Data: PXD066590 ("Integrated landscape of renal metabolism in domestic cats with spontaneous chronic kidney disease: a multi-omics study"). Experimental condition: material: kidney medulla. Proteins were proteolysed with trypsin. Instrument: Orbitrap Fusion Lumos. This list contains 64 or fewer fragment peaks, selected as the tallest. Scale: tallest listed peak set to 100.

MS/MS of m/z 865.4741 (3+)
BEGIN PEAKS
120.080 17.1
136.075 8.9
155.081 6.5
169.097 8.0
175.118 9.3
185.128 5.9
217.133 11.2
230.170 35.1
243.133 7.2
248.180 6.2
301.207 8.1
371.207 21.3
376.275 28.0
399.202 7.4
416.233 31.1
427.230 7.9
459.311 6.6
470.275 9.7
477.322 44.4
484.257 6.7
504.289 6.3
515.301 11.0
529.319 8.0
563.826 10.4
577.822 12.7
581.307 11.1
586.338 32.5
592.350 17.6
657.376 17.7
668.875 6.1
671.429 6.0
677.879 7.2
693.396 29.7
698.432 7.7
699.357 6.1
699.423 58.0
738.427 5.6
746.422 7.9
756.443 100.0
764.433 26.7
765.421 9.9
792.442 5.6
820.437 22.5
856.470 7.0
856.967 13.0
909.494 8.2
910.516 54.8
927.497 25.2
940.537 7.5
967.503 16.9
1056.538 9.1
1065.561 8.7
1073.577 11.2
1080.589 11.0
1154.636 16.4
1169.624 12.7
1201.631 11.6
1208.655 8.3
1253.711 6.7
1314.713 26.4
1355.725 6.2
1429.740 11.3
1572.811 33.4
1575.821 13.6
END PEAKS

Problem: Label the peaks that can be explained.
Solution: 376.28 (y1 +K[TMT6plex]); 477.32 (y2 +T); 592.35 (y3 +D); 693.40 (y4 +T); 764.43 (y5 +A); 927.50 (y6 +Y); 1056.54 (y7 +E); 1169.62 (y8 +L); 515.30 (b3 +[TMT6plex]-DGL); 586.34 (b4 +A); 699.42 (b5 +L); 756.44 (b6 +G); 910.52 (b8 +PG); 1154.64 (b10 +PF); 1253.71 (b11 +V); 459.31 (y2-H2O); 746.42 (y5-H2O); 909.49 (y6-H2O); 738.43 (b6-H2O); 671.43 (a5); 155.08 (int(GP)); 185.13 (int(LA)); 243.13 (int(LE)); 399.20 (int(PGPF)); 120.08 (immonium F); 136.08 (immonium Y); 230.17 (tag ion)

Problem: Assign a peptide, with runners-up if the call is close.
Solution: [TMT6plex]-DGLALGPGPFVTALEYATDTK[TMT6plex]
Conf.: 99%

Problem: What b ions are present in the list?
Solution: b3, b4, b5, b6, b8, b10 and b11.

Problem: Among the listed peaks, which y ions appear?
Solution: y1, y2, y3, y4, y5, y6, y7 and y8.